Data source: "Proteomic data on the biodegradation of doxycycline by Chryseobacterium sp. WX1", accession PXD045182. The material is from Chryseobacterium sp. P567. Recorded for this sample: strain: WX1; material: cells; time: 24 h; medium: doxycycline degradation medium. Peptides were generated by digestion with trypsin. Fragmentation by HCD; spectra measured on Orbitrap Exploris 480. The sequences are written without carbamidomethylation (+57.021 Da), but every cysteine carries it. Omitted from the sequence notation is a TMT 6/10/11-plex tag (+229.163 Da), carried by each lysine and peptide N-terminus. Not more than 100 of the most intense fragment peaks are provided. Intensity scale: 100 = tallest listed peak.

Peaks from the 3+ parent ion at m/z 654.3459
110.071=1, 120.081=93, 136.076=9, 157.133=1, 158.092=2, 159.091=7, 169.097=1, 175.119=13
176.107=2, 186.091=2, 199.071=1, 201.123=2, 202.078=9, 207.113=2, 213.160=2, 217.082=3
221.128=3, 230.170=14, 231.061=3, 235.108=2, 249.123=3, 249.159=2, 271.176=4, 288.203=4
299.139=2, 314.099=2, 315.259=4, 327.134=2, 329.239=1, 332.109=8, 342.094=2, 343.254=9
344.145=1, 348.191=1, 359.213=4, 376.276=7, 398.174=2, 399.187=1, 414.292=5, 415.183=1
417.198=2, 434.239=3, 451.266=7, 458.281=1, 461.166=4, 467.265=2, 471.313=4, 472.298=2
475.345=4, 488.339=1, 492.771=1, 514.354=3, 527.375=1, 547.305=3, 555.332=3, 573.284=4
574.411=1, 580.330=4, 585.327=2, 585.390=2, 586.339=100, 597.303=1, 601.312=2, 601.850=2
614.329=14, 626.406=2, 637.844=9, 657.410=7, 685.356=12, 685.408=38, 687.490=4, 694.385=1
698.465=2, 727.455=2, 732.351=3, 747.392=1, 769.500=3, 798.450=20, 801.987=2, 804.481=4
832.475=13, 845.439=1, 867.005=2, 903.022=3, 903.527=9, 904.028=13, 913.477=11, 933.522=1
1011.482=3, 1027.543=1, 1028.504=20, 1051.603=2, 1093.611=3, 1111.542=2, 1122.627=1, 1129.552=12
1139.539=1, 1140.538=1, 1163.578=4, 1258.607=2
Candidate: IAGDVFTN(+0.98)DIAYYLR, 99%
Modified residues: deamidation on N8 | Elemental formula: C88[13C]4H138N19[15N]O27 | Monoisotopic mass: 1960.0145 Da | Explained intensity: 73% | Cleavages seen: 13 of 14 | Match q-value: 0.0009 | Neutral mass: 1960.016 Da | Stretches of unproven order: I10-A11
Marked peaks:
immonium F: 120.081
immonium Y: 136.076
y(1)-NH3: 158.092
y(1): 175.119
int TN(+0.98)-H2O: 199.071
int AY-CO: 207.113
int TN(+0.98): 217.082
int FT-CO: 221.128
intact tag: 230.170
int N(+0.98)D: 231.061
int AY: 235.108
int FT: 249.123
y(2)-NH3: 271.176
y(2): 288.203
int YY-CO: 299.139
int TN(+0.98)D-H2O: 314.099
a(1): 315.259
int YY: 327.134
int TN(+0.98)D: 332.109
b(1): 343.254
int N(+0.98)DI: 344.145
int VFT: 348.191
b(2): 414.292
int N(+0.98)DIA: 415.183
y(3)-NH3: 434.239
y(3): 451.266
b(3): 471.313
b(4): 586.339
y(4)-NH3: 597.303
y(4): 614.329
a(5): 657.410
b(5): 685.408
y(6): 798.450
a(6): 804.481
b(6): 832.475
y(7): 913.477
b(7): 933.522
y(8)-NH3: 1011.482
y(8): 1028.504
y(9)-H2O: 1111.542
y(9): 1129.552
b(9): 1163.578
y(10)-H2O: 1258.607